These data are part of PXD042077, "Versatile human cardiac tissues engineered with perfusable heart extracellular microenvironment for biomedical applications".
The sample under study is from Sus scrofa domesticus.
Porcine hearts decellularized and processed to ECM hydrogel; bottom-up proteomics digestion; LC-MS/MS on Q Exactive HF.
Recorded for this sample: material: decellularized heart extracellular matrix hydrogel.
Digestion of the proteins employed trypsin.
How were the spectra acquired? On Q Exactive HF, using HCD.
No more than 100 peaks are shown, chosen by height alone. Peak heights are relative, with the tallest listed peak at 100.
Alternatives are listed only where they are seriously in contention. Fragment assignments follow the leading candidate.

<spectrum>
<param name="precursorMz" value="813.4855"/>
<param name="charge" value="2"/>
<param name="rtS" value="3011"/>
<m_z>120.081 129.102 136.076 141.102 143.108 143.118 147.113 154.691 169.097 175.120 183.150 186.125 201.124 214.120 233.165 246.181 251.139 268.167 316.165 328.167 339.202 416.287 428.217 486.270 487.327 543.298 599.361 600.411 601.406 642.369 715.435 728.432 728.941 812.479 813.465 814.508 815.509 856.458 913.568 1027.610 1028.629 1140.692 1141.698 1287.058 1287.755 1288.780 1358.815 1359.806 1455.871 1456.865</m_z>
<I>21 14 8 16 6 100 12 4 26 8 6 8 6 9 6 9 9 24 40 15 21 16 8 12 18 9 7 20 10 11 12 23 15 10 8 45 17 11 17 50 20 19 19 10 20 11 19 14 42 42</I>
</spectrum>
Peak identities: 147.113 = y1+, 246.181 = y2+, 416.287 = y4+, 487.327 = y5+, 600.411 = y6+, 715.435 = y7+, 913.568 = y9+, 1027.610 = y10+, 1140.692 = y11+, 1287.755 = y12+, 1358.815 = y13+, 1455.871 = y14+, 728.432 = y14++, 268.167 = b2+, 339.202 = b3+, 486.270 = b4+, 599.361 = b5+, 129.102 = y1-H2O+, 143.118 = a1+, 141.102 = internal PA-CO, 169.097 = internal PA, 186.125 = internal NV-CO, 214.120 = internal NV, 316.165 = internal PAF, 428.217 = internal NVVD, 120.081 = imm F, 1141.698 = y11+ isotope, 1359.806 = y13+ isotope, 1456.865 = y14+ isotope
Ranked matches: {"[Carbamidomethyl]-IPAFLNVVDIAGLVK": "80%", "another sequence or form": "20%"}
Measured neutral mass: 1624.956 Da